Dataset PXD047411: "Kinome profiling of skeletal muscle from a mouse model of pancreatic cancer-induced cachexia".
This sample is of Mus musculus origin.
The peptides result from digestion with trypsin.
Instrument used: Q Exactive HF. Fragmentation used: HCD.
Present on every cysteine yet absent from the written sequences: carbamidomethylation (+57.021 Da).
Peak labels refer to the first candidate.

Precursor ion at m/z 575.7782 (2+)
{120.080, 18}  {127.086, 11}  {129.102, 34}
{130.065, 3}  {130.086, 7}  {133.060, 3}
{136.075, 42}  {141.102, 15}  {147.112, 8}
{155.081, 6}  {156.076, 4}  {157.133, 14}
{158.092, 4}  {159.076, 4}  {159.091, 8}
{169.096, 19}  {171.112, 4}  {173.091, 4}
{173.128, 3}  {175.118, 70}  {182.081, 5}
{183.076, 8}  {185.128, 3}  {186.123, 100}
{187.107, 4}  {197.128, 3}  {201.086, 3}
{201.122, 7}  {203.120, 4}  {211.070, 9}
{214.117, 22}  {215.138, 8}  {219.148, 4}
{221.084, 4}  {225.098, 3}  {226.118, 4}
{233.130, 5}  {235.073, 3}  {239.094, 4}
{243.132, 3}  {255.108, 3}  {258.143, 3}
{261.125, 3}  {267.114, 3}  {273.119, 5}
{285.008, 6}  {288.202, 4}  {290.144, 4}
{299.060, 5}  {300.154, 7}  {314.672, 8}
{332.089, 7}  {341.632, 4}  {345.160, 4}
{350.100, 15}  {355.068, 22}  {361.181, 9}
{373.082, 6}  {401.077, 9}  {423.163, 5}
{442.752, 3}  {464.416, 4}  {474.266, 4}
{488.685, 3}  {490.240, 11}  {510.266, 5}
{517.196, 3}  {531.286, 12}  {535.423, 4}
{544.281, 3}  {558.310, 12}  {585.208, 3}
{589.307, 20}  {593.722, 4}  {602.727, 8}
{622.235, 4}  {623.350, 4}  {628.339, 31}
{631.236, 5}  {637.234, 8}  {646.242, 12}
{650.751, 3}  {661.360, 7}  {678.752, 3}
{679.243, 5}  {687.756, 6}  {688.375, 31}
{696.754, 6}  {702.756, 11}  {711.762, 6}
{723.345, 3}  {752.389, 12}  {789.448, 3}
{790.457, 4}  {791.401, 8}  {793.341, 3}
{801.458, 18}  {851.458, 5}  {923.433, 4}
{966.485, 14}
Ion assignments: y1 +R (175.118); y3 +WE (490.240); y4 +V (589.307); y5 +V (688.375); y6 +I (801.458); b3 +DSM[Oxidation] (350.100); y1-NH3 (158.092); b3-H2O (332.089); W immonium (159.091)
Best candidate: DSM[Oxidation]IVVWER
Match probability: 0.99
Competing matches: n/a
Mods: oxidation on M3
Elemental formula: C50H79N13O16S
Backbone bonds with an ion: 5 of 8
Protein: Titin (Ttn, A2ASS6)
Residues: 24540-24548
Protein's organism: Mus musculus